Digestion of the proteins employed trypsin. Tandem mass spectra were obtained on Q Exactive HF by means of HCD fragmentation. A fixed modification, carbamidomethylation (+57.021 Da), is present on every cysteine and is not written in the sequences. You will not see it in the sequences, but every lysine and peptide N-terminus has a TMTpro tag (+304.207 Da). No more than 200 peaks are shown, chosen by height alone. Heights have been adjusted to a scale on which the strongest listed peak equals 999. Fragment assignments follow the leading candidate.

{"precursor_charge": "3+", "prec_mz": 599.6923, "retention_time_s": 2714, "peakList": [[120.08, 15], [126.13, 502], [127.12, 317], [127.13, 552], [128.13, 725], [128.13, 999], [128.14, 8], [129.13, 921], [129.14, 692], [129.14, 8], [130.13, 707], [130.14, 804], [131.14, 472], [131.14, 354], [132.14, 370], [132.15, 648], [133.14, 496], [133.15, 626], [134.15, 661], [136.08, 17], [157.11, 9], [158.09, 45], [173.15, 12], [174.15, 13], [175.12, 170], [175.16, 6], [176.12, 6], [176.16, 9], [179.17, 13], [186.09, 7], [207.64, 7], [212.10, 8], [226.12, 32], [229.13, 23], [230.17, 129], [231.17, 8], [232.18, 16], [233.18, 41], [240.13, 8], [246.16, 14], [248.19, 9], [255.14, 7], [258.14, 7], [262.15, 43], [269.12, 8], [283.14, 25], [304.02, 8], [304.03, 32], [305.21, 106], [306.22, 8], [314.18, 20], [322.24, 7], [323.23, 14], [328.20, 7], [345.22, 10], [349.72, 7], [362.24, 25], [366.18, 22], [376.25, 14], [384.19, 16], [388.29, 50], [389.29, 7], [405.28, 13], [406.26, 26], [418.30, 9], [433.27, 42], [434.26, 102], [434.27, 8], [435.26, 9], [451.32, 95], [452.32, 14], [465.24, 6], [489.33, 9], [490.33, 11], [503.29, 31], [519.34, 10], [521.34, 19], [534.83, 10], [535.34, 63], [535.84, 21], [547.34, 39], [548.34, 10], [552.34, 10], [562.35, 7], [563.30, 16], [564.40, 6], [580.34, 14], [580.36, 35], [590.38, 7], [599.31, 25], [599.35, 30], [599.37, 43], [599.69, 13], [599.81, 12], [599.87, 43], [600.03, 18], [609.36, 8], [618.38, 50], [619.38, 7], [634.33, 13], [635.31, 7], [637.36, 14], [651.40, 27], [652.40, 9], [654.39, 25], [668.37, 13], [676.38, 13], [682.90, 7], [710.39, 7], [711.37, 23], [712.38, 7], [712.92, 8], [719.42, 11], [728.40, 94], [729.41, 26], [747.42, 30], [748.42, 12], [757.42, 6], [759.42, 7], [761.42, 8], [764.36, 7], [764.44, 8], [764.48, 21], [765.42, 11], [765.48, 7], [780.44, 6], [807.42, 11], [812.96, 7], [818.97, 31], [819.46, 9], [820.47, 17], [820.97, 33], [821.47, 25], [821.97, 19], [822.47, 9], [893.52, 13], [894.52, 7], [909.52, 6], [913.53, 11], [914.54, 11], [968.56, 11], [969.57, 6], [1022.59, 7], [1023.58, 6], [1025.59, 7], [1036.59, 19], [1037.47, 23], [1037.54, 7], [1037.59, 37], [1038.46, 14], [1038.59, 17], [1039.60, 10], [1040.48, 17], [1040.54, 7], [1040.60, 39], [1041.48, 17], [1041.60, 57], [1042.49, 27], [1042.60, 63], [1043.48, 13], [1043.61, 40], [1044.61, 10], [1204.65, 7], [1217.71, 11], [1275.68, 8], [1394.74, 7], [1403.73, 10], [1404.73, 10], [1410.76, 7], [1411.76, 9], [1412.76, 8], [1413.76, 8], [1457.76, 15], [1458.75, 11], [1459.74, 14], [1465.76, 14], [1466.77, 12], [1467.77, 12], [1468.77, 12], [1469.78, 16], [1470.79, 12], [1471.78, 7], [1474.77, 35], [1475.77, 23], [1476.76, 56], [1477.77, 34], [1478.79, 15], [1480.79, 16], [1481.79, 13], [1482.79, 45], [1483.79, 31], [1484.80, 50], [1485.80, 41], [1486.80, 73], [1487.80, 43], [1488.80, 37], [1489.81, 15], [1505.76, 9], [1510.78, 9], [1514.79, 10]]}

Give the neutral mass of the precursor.
1796.055 Da, i.e. (m/z − 1.00728) × 3.

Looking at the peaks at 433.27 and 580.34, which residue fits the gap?
Observed 147.07, residue mass 147.07, matched to phenylalanine (F).

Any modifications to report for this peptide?
No modifications to list.

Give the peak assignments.
ion	m/z
y1 +R	175.12
y2 +A	246.16
y3 +V	345.22
y5 +GT	503.29
y7 +PQ	728.40
y9^2 +GK	609.36
y10^2 +F	682.90
b1 +G	362.24
b2 +A	433.27
b3 +F	580.34
b4 +G	637.36
b5^2 +K	535.34
y1-H2O	157.11
y1-NH3	158.09
y2-NH3	229.13
y3-NH3	328.20
y7-H2O	710.39
y7-NH3	711.37
a2	405.28
a3	552.34
internal-GTV-H2O	240.13
internal-GTV	258.14
internal-PQG	283.14
internal-PQGT	384.19
imm F	120.08
tag ion	305.21
reporter	126.13
reporter	127.12
reporter	127.13
reporter	128.13
reporter	128.13
reporter	128.14
reporter	129.13
reporter	129.14
reporter	129.14
reporter	130.13
reporter	130.14
reporter	131.14
reporter	131.14
reporter	132.14
reporter	132.15
reporter	133.14
reporter	133.15
reporter	134.15
y1 iso1	176.12
tag ion iso1	306.22
b2 iso1	434.27
b5^2 iso1	535.84
y7-NH3 iso1	712.38
y7 iso1	729.41

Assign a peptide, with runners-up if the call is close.
GAFGKPQGTVAR
Posterior probability: 0.99

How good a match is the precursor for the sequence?
The calculated value is m/z 599.6924, and the resulting error is -0.2 ppm.

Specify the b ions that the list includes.
b1, b2, b3, b4 and b5.

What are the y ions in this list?
y1, y2, y3, y5, y7, y9 and y10.